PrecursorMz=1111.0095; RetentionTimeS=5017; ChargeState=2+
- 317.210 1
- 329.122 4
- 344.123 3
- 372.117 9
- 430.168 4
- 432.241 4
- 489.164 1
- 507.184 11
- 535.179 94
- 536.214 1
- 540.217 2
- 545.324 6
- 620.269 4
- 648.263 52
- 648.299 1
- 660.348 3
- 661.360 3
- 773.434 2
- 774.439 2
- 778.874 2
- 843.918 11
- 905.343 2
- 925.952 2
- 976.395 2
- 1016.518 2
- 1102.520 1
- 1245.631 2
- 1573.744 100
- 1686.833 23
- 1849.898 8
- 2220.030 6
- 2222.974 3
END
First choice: C[Pyro-carbamidomethyl]DIYLPC[Carbamidomethyl]ATQNELDLDAVK [70%]
Assigned peaks: 317.21 y3, 344.12 a3, 372.12 b3, 432.24 y4, 507.18 a4, 535.18 b4, 545.32 y5, 620.27 a5, 648.26 b5, 660.35 y6, 773.43 y7, 778.87 y14-NH3(2+), 843.92 y15(2+), 905.34 b7, 976.40 b8, 1016.52 y9, 1245.63 y11, 1573.74 y14, 1686.83 y15, 1849.90 y16

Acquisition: Proteins were subjected to digestion with trypsin.